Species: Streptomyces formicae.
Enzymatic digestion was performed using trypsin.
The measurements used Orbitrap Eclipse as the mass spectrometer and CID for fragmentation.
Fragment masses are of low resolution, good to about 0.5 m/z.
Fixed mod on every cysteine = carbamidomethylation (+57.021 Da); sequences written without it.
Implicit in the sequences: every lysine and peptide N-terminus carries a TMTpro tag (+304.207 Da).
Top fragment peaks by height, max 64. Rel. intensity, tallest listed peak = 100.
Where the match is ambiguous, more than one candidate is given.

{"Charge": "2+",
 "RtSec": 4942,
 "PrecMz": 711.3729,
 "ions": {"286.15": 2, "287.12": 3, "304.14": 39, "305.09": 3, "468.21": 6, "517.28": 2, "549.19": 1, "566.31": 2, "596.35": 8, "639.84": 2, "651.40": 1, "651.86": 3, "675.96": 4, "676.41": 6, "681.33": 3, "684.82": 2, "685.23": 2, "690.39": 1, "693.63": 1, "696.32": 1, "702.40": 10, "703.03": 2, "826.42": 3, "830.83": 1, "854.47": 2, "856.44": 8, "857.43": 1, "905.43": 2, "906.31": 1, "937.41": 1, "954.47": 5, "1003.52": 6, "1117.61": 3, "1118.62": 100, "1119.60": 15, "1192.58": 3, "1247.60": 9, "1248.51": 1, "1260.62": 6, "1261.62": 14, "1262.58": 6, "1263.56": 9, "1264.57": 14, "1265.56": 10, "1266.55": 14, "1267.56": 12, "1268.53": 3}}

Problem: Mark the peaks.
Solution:
mz,ion
1118.62,b6
304.14,y2
1119.60,b6 13C
702.40,precursor-H2O++
1247.60,b7
596.35,b2
856.44,b4
1003.52,b5
468.21,b1
954.47,y7
681.33,a3
287.12,y2-NH3
826.42,y6
1248.51,b7 13C
857.43,b4 13C

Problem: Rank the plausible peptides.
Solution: YQLFFDER [99%]

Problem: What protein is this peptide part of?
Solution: Putative iron binding protein from the HesB_IscA_SufA family (KY5_2146c, A0A291Q6U9), residues 52 to 59 (not unique: other genes encoding it, 1).